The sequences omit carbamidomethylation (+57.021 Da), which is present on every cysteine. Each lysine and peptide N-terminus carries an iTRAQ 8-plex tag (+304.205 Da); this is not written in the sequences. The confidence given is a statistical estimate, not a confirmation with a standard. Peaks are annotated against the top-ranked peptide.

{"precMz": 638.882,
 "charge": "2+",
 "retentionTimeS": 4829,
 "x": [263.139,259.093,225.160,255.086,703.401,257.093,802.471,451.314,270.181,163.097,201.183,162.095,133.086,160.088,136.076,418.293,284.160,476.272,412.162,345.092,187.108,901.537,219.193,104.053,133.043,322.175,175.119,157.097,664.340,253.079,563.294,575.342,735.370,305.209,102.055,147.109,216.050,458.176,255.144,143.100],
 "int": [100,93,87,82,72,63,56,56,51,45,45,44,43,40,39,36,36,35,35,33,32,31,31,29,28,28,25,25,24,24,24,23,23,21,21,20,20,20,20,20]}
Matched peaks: [(263.139, "y2"), (305.209, "cleaved tag"), (476.272, "b2"), (575.342, "b3"), (703.401, "b4"), (802.471, "b5"), (901.537, "b6")]
Proposed peptides:
- GNVQVVIPF, probability 0.99
Bonds covered: 6 of 8
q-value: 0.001
Source protein: Ubiquitin-like modifier-activating enzyme 1 (UBA1, P22314)
Residues: 605-613
Observed mass: 1275.749 Da
Termini: one end was not made by the enzyme

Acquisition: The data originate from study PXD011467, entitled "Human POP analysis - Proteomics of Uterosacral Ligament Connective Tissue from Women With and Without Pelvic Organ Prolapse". Taxonomy: Homo sapiens. Proteins were digested with trypsin. MS instrument: Q Exactive.